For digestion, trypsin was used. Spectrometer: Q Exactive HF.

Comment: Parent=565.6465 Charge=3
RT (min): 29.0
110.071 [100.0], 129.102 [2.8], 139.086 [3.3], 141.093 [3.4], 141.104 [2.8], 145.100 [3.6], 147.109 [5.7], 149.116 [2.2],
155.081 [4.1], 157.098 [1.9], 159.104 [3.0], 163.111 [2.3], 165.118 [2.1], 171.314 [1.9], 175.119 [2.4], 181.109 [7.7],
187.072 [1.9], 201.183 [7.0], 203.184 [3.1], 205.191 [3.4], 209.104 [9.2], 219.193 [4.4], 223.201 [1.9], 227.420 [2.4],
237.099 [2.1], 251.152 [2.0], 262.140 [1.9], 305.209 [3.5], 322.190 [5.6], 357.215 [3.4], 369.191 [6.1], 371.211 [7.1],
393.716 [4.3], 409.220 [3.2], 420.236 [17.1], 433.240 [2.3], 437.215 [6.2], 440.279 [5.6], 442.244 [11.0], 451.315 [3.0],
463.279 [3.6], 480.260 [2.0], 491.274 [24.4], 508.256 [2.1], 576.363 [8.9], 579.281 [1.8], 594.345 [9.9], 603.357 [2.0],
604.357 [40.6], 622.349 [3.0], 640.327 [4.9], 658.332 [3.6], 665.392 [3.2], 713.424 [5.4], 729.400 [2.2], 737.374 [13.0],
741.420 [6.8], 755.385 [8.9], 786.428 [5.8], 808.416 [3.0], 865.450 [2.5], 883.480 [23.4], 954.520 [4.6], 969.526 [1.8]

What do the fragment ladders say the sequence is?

A neutral mass of 1693.918 Da follows from the precursor at m/z 565.6465 with charge 3+.

Reading the y ions from the C-terminus, with water plus a proton (19.018) as the start:
y1 451.315: +432.297 = K(+304.21)
y3 729.400: +278.085 = possibly D + Y, or M + M(+15.99) (order not shown)
y4 786.428: +57.028 = G
y5 883.480: +97.052 = P
y6 954.520: +71.040 = A
Subtracting the last y ion from MH+: 740.40 = a gap, left open

In the b series, reading runs from the N-terminus and begins at a proton (1.007):
b1 420.236: +419.229 = D with the terminal +304.21
b2 491.274: +71.038 = A
b3 604.357: +113.083 = L/I
b4 741.420: +137.063 = H

From these steps alone: (itraq8)-DALHAPG[278.085 Da]K(itraq8). Any L could be I.

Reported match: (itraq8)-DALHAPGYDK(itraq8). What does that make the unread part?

Gap 278.085 -> YD (278.090)
Peptide mass: 1693.925 Da (calculated).

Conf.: 0.99
Peak identities:
- 110.071: immonium H
- 155.081: internal PG
- 181.109: internal HA-CO
- 209.104: internal HA
- 305.209: intact tag
- 371.211: b4^2+
- 393.716: y4^2+
- 420.236: b1
- 433.240: y5-H2O^2+
- 442.244: y5^2+
- 451.315: y1
- 463.279: a2
- 491.274: b2
- 576.363: a3
- 604.357: b3
- 713.424: a4
- 729.400: y3
- 741.420: b4
- 786.428: y4
- 883.480: y5
- 954.520: y6